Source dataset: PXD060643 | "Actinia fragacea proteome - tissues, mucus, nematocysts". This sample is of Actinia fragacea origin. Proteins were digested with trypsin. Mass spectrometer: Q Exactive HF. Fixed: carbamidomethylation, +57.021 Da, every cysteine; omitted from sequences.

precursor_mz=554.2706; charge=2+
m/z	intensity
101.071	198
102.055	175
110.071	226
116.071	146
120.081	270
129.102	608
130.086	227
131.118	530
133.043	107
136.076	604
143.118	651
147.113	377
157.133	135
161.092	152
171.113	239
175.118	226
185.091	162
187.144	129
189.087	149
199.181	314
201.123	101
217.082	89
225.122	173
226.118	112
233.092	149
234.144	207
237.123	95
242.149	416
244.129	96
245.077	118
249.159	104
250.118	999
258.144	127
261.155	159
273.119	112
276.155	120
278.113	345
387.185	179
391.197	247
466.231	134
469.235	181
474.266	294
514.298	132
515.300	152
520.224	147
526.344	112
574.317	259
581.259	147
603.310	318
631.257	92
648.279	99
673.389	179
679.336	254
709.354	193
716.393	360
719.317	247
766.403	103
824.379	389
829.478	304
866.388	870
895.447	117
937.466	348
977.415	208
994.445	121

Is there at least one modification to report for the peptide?
No, there is none to report.

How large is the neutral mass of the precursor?
First m/z − 1.00728, then × 2: 1106.527 Da.

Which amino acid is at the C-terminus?
That is lysine (K).

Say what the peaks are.
147.113 → y1
276.155 → y2
520.224 → y4
648.279 → y5
719.317 → y6
866.388 → y7
994.445 → y8
242.149 → b2
129.102 → y1-H2O
130.086 → y1-NH3
258.144 → y2-H2O
387.185 → y3-H2O
631.257 → y5-NH3
977.415 → y8-NH3
225.122 → b2-NH3
101.071 → Imm-Q
102.055 → Imm-E
120.081 → Imm-F

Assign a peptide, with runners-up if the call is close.
LQFAQDEEK (prob. 0.99)

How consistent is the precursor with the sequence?
Calc. m/z 554.2695, error +2.0 ppm.

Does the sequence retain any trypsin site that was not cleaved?
No missed sites.

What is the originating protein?
Coiled-coil domain-containing protein 22 homolog (LOC116292606, A0A6P8HHD1, Actinia tenebrosa), residues 309 to 317.

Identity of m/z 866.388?
m/z 866.388 represents y7, namely the last 7 residues (FAQDEEK), charge 1+.